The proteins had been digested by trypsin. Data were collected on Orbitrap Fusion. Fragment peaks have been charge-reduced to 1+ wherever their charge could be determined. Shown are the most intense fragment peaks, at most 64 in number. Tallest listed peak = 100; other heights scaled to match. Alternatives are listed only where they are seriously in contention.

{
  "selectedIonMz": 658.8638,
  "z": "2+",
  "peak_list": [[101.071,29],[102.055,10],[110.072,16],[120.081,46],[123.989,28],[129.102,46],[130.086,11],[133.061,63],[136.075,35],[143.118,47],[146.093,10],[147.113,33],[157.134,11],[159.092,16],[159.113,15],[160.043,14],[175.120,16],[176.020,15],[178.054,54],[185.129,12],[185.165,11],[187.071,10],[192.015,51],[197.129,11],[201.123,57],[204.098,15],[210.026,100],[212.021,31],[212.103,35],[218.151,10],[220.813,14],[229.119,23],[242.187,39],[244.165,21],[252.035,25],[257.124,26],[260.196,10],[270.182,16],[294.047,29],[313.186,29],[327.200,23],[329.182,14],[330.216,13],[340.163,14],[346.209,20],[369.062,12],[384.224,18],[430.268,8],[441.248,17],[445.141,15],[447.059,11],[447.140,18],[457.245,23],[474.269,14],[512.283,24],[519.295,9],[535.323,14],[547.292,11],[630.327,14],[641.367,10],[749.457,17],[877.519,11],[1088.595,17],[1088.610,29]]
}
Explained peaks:
y1 +K	147.113
y2 +L	260.196
y4 +FQ	535.323
y6 +TL	749.457
y7 +Q	877.519
y9 +PN	1088.610
b2 +VE	229.119
y1-H2O	129.102
y1-NH3	130.086
y2-H2O	242.187
a2	201.123
immonium Q	101.071
immonium E	102.055
immonium F	120.081
Peptide: VEPNQTLFQLK
Conf.: 0.99
Mods: none
Elemental formula: C60H97N15O18
Cleavages seen: 6 of 10
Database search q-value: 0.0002
Precursor neutral mass: 1315.713 Da